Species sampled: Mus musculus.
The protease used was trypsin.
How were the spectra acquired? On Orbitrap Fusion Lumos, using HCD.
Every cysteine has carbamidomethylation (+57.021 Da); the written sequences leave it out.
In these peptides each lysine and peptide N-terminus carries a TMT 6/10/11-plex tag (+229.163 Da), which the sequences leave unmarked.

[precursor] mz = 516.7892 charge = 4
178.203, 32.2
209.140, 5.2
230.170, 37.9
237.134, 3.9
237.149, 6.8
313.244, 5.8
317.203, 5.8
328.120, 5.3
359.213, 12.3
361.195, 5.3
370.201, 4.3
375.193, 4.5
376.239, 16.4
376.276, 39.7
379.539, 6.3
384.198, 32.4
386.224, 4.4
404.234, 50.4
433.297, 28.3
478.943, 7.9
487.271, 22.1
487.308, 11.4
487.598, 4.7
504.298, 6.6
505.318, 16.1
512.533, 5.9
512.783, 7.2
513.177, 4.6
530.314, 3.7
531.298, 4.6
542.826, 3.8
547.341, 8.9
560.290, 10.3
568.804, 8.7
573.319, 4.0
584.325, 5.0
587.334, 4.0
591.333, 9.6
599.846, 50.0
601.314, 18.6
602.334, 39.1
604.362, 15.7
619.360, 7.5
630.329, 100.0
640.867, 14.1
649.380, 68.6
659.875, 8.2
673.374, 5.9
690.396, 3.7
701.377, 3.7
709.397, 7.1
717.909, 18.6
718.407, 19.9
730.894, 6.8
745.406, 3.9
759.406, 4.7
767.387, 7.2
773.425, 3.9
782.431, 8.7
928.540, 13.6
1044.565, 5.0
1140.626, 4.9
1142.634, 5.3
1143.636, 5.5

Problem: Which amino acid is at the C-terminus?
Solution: K = lysine.

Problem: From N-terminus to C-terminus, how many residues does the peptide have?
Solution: The peptide has 15 residues.

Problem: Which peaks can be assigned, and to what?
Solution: 376.276 (y1 +K); 433.297 (y2 +G); 547.341 (y3 +N); 604.362 (y4 +G); 718.407 (y5 +N); 928.540 (y7 +PI); 542.826 (y8(2+) +R); 599.846 (y9(2+) +N); 649.380 (y10(2+) +V); 717.909 (y11(2+) +H); 478.943 (y11(3+)); 782.431 (y12(2+) +E); 317.203 (b1 +S); 404.234 (b2 +S); 630.329 (b4 +PE); 767.387 (b5 +H); 384.198 (b5(2+)); 568.804 (b8(2+) +VNR); 379.539 (b8(3+)); 730.894 (b11(2+) +PIN); 487.598 (b11(3+)); 759.406 (b12(2+) +G); 530.314 (y3-17); 587.334 (y4-17); 701.377 (y5-17); 591.333 (y9-17(2+)); 640.867 (y10-17(2+)); 709.397 (y11-17(2+)); 773.425 (y12-18(2+)); 386.224 (b2-18); 375.193 (b5-18(2+)); 560.290 (b8-17(2+)); 376.239 (a2); 602.334 (a4); 512.533 (parent-17(4+)); 209.140 (HV-28 internal); 237.134 (HV internal); 230.170 (cleaved tag); 512.783 (parent-17(4+) iso1)

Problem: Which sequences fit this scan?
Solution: SSPEHVNRPINGNGK
Reliability: 99%

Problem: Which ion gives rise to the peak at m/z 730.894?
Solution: Ion: b11(2+). m/z: 730.894. Corresponds to the first 11 residues (SSPEHVNRPIN), charge 2+.

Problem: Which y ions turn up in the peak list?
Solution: y1, y2, y3, y4, y5, y7, y8, y9, y10, y11 and y12.

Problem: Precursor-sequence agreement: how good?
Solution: theoretical_mz=516.7892; error=0.0 ppm.